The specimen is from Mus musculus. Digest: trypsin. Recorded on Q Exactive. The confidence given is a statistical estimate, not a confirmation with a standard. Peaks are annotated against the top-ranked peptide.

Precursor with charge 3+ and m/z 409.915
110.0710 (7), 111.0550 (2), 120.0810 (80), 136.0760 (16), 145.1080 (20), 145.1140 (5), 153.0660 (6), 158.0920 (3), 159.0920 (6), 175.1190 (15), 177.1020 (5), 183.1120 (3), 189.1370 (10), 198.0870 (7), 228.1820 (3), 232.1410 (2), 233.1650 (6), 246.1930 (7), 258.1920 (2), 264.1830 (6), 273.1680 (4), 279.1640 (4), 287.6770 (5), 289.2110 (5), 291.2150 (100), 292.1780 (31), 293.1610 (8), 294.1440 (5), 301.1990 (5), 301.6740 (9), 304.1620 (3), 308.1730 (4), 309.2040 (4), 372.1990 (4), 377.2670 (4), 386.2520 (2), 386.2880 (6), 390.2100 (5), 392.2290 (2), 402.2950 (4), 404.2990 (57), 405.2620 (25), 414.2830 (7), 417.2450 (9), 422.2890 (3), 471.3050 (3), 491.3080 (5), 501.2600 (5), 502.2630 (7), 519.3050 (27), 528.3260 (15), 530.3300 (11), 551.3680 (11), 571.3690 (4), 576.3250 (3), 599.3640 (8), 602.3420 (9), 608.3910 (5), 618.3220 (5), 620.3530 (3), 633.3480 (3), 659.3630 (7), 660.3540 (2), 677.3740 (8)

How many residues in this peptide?
8 residues long.

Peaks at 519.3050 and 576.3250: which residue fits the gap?
The step is 57.0200; glycine (G) has residue mass 57.0215 and matches it.

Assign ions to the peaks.
- 291.22: y1 +K[iTRAQ4plex]
- 404.30: y2 +L
- 551.37: y3 +F
- 258.19: b1 +[iTRAQ4plex]-L
- 405.26: b2 +F
- 519.31: b3 +N
- 576.33: b4 +G
- 677.37: b5 +T
- 386.29: y2-H2O
- 659.36: b5-H2O
- 660.35: b5-NH3
- 377.27: a2
- 491.31: a3
- 120.08: immonium F
- 145.11: whole tag

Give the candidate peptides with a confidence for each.
[iTRAQ4plex]-LFNGTFLK[iTRAQ4plex] - firm

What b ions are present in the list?
b1, b2, b3, b4 and b5.

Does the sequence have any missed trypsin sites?
Zero missed sites.